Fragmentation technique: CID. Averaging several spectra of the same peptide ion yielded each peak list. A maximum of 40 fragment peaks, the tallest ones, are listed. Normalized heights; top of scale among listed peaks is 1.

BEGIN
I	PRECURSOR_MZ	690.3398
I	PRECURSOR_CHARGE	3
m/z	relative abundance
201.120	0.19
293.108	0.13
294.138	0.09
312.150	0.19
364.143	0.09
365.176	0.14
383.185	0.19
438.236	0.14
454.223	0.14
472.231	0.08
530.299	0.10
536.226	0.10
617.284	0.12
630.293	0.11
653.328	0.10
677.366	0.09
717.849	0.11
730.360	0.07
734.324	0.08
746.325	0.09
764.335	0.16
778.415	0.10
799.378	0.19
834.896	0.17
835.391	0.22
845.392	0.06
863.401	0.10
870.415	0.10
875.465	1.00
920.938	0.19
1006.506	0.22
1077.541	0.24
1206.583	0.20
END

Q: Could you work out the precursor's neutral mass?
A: 2067.998 Da, calculated as (m/z − 1.00728) × 3.

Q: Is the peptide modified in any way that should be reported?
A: No, none to report.

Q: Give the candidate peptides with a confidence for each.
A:
1. EVTAAYEVEAMPTFHFVK, probability 0.99

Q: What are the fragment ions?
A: 201.12 a2, 293.11 int YE, 312.15 b3-H2O, 364.14 int AYE, 383.19 b4-H2O, 438.24 y7++, 454.22 b5-H2O, 472.23 b5, 530.30 y4, 617.28 b6-H2O, 630.29 int PTFHF, 653.33 y11++, 677.37 y5, 717.85 y12++, 746.33 b7-H2O, 764.34 b7, 778.42 y6, 799.38 y13++, 834.90 y14++, 835.39 y14++ iso1, 845.39 b8-H2O, 863.40 b8, 870.42 y15++, 875.47 y7, 920.94 y16++, 1006.51 y8, 1077.54 y9, 1206.58 y10

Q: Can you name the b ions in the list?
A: b5, b7 and b8.

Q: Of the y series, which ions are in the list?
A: y4, y5, y6, y7, y8, y9, y10, y11, y12, y13, y14, y15 and y16.

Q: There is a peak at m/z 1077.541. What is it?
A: The ion observed at m/z 1077.541 is y9. It represents the last 9 residues (AMPTFHFVK), charge 1+.